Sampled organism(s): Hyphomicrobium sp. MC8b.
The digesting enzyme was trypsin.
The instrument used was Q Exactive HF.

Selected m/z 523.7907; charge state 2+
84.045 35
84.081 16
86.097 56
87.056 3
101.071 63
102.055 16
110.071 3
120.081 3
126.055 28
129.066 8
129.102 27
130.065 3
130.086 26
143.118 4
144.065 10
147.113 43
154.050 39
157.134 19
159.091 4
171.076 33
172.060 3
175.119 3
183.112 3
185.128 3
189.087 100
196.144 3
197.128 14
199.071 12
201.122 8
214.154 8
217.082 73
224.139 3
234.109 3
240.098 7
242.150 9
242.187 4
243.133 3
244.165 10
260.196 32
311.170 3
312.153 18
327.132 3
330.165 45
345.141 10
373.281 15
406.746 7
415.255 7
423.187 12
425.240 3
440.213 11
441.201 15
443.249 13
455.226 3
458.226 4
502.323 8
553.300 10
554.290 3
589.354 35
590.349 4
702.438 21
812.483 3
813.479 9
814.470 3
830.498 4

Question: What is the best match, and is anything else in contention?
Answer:
* SEQLSELLK: 99%

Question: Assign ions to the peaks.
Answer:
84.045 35 imm. E-H2O
84.081 16 imm. K-NH3
86.097 56 imm. L/I
87.056 3 none
101.071 63 imm. Q
102.055 16 imm. E
110.071 3 none
120.081 3 none
126.055 28 none
129.066 8 none
129.102 27 y1-H2O+
130.065 3 none
130.086 26 y1-NH3+
143.118 4 none
144.065 10 none
147.113 43 y1+
154.050 39 none
157.134 19 none
159.091 4 none
171.076 33 none
172.060 3 none
175.119 3 none
183.112 3 int LS-H2O
185.128 3 none
189.087 100 a2+
196.144 3 none
197.128 14 none
199.071 12 b2-H2O+
201.122 8 int LS
214.154 8 int QL-CO
217.082 73 b2+
224.139 3 none
234.109 3 none
240.098 7 none
242.150 9 int QL
242.187 4 y2-H2O+
243.133 3 int EL
244.165 10 none
260.196 32 y2+
311.170 3 none
312.153 18 int LSE-H2O
327.132 3 b3-H2O+
330.165 45 int LSE
345.141 10 b3+
373.281 15 y3+
406.746 7 y7-H2O++
415.255 7 none
423.187 12 none
425.240 3 none
440.213 11 b4-H2O+
441.201 15 b4-NH3+
443.249 13 int LSEL
455.226 3 none
458.226 4 b4+
502.323 8 y4+
553.300 10 none
554.290 3 none
589.354 35 y5+
590.349 4 none
702.438 21 y6+
812.483 3 y7-H2O+
813.479 9 none
814.470 3 none
830.498 4 y7+

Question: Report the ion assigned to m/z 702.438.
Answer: The peak at m/z 702.438 belongs to y6+, i.e. the last 6 residues (LSELLK), charge 1+.

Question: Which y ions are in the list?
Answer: y1, y2, y3, y4, y5, y6 and y7.